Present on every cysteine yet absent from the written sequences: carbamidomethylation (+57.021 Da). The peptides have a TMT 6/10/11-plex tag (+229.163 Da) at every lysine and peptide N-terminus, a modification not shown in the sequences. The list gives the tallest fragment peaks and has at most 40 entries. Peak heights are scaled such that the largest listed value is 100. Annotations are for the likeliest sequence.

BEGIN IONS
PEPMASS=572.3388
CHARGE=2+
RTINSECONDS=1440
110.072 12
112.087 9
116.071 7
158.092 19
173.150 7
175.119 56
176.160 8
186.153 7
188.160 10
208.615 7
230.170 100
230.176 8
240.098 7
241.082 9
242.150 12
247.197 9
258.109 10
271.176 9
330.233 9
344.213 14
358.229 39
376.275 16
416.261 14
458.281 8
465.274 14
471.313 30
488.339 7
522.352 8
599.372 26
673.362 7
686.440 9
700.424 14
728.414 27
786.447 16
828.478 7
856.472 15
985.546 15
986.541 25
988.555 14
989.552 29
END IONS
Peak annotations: y1 175.119, y3 416.261, y5 673.362, y6 786.447, b1 358.229, b2 471.313, b3 599.372, b4 728.414, b5 856.472, y1-NH3 158.092, y2-NH3 271.176, a1 330.233, a4 700.424, a5 828.478, Imm-R-NH3 112.087, tag ion 230.170
Possible identities: {"QLQEQIR": 0.60, "QLQEQLR": 0.40}
The sequence fits with Ile and with Leu.

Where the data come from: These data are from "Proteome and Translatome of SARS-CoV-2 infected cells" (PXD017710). Sample from Homo sapiens. Experimental condition: run type: fraction series; material: cells; fraction: 3. Proteolytic enzyme: trypsin. Spectra from Q Exactive HF, fragmentation method HCD.